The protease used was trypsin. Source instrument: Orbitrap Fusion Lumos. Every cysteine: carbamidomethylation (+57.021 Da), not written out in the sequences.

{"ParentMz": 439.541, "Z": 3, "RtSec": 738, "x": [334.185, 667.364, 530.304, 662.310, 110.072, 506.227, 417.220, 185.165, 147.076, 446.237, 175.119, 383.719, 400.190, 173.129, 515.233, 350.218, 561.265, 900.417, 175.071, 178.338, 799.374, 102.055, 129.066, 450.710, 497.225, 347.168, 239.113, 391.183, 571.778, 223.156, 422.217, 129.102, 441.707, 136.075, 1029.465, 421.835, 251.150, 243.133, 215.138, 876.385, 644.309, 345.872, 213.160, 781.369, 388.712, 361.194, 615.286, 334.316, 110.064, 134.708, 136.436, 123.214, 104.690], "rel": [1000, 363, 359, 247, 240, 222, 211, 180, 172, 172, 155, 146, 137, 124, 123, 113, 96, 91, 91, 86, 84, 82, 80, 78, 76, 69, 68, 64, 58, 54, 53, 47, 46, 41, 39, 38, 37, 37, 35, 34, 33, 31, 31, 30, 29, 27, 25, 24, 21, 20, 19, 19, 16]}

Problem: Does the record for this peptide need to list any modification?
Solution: No, none to report.

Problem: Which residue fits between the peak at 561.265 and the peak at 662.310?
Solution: A gap of 101.045 fits threonine (T), residue mass 101.048.

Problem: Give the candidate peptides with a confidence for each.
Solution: {"SSIETHTDVGDR": 0.99}

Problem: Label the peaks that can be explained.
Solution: 102.055: Imm-E, 110.072: Imm-H, 147.076: a2, 175.071: b2, 175.119: y1, 347.168: y3, 391.183: y7-H2O^2, 400.190: y7^2, 441.707: y8-H2O^2, 446.237: y4, 450.710: y8^2, 506.227: y9-H2O^2, 515.233: y9^2, 561.265: y5, 571.778: y10^2, 615.286: y11^2, 644.309: y6-H2O, 662.310: y6, 781.369: y7-H2O, 799.374: y7, 900.417: y8, 1029.465: y9
Probable second peptide in the scan: LVHLQNR, 2+, precursor 440.26. Ions: 213.160: b2, 350.218: b3, 417.220: y3, 530.304: y4, 667.364: y5